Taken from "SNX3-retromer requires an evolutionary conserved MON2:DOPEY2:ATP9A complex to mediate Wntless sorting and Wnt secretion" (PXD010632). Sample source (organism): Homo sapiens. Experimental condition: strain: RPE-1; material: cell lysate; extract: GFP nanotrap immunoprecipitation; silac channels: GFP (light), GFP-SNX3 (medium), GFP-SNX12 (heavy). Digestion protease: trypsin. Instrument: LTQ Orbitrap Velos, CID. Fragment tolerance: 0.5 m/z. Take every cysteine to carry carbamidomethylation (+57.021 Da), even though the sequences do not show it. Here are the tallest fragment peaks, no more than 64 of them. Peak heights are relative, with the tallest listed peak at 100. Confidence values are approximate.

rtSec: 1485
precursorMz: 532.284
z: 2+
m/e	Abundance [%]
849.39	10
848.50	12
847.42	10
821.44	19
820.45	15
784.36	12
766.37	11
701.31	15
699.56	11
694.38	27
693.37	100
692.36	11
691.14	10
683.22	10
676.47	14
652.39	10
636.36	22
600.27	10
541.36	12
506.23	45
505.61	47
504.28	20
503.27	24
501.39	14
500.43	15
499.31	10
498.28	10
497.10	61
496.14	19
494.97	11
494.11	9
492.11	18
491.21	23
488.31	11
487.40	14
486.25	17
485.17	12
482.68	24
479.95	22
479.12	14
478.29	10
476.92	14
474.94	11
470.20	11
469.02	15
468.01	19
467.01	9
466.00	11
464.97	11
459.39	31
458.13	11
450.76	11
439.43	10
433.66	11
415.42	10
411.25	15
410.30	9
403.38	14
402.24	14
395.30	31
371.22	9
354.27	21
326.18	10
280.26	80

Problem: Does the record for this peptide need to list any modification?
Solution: Yes. Modification list: a heavy SILAC label on R11.

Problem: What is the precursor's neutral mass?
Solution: 1062.553 Da, from (m/z − 1.00728) × 2.

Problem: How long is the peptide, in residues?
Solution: Number of residues: 11.

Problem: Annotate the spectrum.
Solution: y2 at 280.26 | b5 at 371.22 | y3 at 395.30 | y9-H2O^2 at 459.39 | y5 at 636.36 | y6 at 693.37 | y6 iso1 at 694.38 | b9-H2O at 766.37 | b9 at 784.36 | y7 at 821.44

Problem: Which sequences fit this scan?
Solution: GAGGQGQLDVR[Label:13C(6)]
Match confidence: 99%
Alternatives: -

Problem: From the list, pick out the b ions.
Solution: b5 and b9.